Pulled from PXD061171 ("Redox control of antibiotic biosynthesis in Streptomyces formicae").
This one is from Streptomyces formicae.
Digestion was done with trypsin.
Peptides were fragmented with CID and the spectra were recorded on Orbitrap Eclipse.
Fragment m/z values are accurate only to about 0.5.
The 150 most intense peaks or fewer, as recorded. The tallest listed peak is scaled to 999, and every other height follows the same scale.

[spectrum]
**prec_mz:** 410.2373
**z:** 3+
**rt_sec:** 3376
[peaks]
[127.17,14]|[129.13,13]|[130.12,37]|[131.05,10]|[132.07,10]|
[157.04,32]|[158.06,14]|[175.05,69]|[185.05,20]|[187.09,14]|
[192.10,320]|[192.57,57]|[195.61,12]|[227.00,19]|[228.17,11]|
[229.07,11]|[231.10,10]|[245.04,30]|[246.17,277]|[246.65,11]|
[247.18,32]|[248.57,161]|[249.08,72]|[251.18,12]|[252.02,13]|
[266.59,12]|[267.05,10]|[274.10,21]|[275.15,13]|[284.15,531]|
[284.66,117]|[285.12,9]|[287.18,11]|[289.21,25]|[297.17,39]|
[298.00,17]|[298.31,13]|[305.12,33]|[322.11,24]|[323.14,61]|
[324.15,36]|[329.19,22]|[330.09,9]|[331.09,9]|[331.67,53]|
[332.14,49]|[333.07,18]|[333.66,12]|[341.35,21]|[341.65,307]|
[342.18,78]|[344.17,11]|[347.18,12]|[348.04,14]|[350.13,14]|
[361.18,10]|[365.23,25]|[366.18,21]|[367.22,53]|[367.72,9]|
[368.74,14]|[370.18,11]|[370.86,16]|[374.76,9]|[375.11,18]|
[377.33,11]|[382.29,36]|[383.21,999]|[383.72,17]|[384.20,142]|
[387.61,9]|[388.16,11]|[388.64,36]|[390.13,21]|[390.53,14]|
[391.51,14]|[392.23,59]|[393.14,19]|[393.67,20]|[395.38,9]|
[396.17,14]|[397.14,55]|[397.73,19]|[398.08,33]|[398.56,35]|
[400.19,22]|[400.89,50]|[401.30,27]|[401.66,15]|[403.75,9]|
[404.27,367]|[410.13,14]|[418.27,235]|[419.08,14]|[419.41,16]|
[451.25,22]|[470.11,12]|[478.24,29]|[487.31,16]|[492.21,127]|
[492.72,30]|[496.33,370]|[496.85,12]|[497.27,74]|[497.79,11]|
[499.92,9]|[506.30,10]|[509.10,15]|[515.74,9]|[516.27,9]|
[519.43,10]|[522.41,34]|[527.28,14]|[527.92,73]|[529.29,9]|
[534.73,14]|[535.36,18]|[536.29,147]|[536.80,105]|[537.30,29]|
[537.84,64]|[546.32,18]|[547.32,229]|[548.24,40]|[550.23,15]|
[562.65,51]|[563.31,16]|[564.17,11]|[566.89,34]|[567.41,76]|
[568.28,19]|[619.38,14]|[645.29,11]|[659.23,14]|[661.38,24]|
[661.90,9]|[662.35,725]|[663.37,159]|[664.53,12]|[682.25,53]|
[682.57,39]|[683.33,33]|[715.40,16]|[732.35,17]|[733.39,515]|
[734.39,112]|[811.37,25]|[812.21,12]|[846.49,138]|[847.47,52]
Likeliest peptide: (tmtpro)-LEDALHAR
Assignment confidence: 99%
Close rivals: none found
Chemical formula: C47[13C]7H90N14[15N]2O16; Monoisotopic mass: 1227.6896 Da; Precursor error: +0.4 ppm; Explained intensity: 65%; Backbone bonds with an ion: 7 of 7; Species: Streptomyces formicae
Peak annotations: 175.05 is y1+, 246.17 is y2+, 383.21 is y3+, 192.10 is y3++, 496.33 is y4+, 248.57 is y4++, 567.41 is y5+, 284.15 is y5++, 341.65 is y6++, 811.37 is y7+, 418.27 is b1+, 547.32 is b2+, 662.35 is b3+, 733.39 is b4+, 367.22 is b4++, 846.49 is b5+, 492.21 is b6++, 365.23 is y3-H2O+, 404.27 is p-H2O+++, 419.08 is b1+ M+1, 548.24 is b2+ M+1, 568.28 is y5+ M+1, 663.37 is b3+ M+1, 734.39 is b4+ M+1, 812.21 is y7+ M+1, 847.47 is b5+ M+1